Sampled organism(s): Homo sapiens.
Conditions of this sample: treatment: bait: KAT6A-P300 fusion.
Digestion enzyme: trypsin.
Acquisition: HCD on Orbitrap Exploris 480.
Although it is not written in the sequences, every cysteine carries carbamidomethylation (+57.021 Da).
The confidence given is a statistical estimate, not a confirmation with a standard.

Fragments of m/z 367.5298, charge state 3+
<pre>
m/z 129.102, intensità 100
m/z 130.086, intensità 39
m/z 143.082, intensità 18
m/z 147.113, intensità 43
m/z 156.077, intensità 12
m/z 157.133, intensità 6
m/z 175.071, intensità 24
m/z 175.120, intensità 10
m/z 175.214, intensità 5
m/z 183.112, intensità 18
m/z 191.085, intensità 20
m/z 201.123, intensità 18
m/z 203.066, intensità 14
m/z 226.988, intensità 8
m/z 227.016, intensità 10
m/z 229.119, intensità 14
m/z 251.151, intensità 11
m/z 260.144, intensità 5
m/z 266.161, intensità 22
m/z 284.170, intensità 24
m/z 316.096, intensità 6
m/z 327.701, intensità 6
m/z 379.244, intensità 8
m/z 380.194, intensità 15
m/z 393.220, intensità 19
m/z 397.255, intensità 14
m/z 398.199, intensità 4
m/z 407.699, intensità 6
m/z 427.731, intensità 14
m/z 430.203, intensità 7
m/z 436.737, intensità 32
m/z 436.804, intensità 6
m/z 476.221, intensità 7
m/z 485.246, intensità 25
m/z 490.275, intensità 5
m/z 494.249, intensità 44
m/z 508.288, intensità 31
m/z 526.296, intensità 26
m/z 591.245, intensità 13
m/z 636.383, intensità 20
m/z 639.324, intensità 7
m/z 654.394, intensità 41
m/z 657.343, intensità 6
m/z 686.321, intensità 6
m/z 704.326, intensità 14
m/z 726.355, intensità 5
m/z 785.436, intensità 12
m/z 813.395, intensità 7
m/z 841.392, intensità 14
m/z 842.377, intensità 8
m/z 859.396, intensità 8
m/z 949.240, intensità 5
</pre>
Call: LDSMKELHK
Estimated probability: 0.99
PTMs: none
Monoisotopic mass: 1099.5696 Da
Precursor error: -1.8 ppm
Share of listed intensity explained: 74%
Bonds covered: 8 of 8
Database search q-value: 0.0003
Source protein: PAX3- and PAX7-binding protein 1 (PAXBP1, Q9Y5B6)
Residues: 399-407
Protein's organism: Homo sapiens
Measured neutral mass: 1099.568 Da
Residues whose order the peaks leave open: none
Identified fragments:
<pre>
m/z 129.102, intensità 100 y1-H2O
m/z 130.086, intensità 39 y1-NH3
m/z 143.082, intensità 18 none
m/z 147.113, intensità 43 y1
m/z 156.077, intensità 12 none
m/z 157.133, intensità 6 none
m/z 175.071, intensità 24 internal-DS-CO
m/z 175.120, intensità 10 none
m/z 175.214, intensità 5 none
m/z 183.112, intensità 18 none
m/z 191.085, intensità 20 none
m/z 201.123, intensità 18 a2
m/z 203.066, intensità 14 internal-DS
m/z 226.988, intensità 8 none
m/z 227.016, intensità 10 none
m/z 229.119, intensità 14 b2
m/z 251.151, intensità 11 internal-LH
m/z 260.144, intensità 5 internal-MK
m/z 266.161, intensità 22 y2-H2O
m/z 284.170, intensità 24 y2
m/z 316.096, intensità 6 none
m/z 327.701, intensità 6 y5²⁺
m/z 379.244, intensità 8 y3-H2O
m/z 380.194, intensità 15 internal-ELH
m/z 393.220, intensità 19 y6²⁺
m/z 397.255, intensità 14 y3
m/z 398.199, intensità 4 none
m/z 407.699, intensità 6 none
m/z 427.731, intensità 14 y7-H2O²⁺
m/z 430.203, intensità 7 none
m/z 436.737, intensità 32 y7²⁺
m/z 436.804, intensità 6 none
m/z 476.221, intensità 7 none
m/z 485.246, intensità 25 y8-H2O²⁺
m/z 490.275, intensità 5 none
m/z 494.249, intensità 44 y8²⁺
m/z 508.288, intensità 31 y4-H2O
m/z 526.296, intensità 26 y4
m/z 591.245, intensità 13 none
m/z 636.383, intensità 20 y5-H2O
m/z 639.324, intensità 7 none
m/z 654.394, intensità 41 y5
m/z 657.343, intensità 6 none
m/z 686.321, intensità 6 b6-H2O
m/z 704.326, intensità 14 b6
m/z 726.355, intensità 5 none
m/z 785.436, intensità 12 y6
m/z 813.395, intensità 7 none
m/z 841.392, intensità 14 none
m/z 842.377, intensità 8 none
m/z 859.396, intensità 8 none
m/z 949.240, intensità 5 none
</pre>